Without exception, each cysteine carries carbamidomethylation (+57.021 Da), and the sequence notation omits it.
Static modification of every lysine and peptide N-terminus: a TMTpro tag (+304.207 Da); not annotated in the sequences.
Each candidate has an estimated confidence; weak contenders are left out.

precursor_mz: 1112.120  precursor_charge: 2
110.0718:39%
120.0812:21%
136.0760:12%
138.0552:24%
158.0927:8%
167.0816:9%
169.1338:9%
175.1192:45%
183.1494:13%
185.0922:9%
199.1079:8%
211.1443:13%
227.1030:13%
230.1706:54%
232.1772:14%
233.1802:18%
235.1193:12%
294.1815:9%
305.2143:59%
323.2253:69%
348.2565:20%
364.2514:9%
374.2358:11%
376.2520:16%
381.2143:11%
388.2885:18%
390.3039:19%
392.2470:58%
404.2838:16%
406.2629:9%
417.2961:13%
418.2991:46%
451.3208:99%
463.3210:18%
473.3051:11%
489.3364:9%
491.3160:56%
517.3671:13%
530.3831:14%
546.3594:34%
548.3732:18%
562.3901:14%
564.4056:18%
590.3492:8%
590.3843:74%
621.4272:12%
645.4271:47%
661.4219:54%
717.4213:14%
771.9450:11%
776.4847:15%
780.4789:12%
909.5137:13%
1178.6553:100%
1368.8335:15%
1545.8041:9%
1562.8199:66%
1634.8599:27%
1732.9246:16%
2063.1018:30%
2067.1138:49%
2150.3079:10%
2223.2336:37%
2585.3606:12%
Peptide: SVVAPATDGGLNLTSTFLR, probable, 90%
Mods: only the fixed ones; Formula: C92[13C]7H164N24[15N]2O31; Share of listed intensity explained: 40%; Bonds covered: 6 of 18; Protein match: Prostaglandin-H2 D-isomerase (PTGDS, P41222); Location: 67-85; Residues whose order the peaks leave open: P5-D8, G9-L18
Labelled peaks: y1 (175.12), y11 (1178.66), y15 (1562.82), y17 (1732.92), b1 (392.25), b2 (491.32), b3 (590.38), b4 (661.42), y1-NH3 (158.09), y15-NH3 (1545.80), b2-H2O (473.31), a1 (364.25), a2 (463.32), a3 (562.39), precursor (2223.23), immonium F (120.08), whole tag (305.21)

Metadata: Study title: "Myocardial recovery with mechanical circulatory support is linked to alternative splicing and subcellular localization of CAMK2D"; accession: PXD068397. Derived from Homo sapiens. Proteolytic enzyme: trypsin. Tandem mass spectra were obtained on Q Exactive HF-X. These are deconvoluted peaks, so an ion of higher charge, the precursor included, can appear at its 1+ m/z.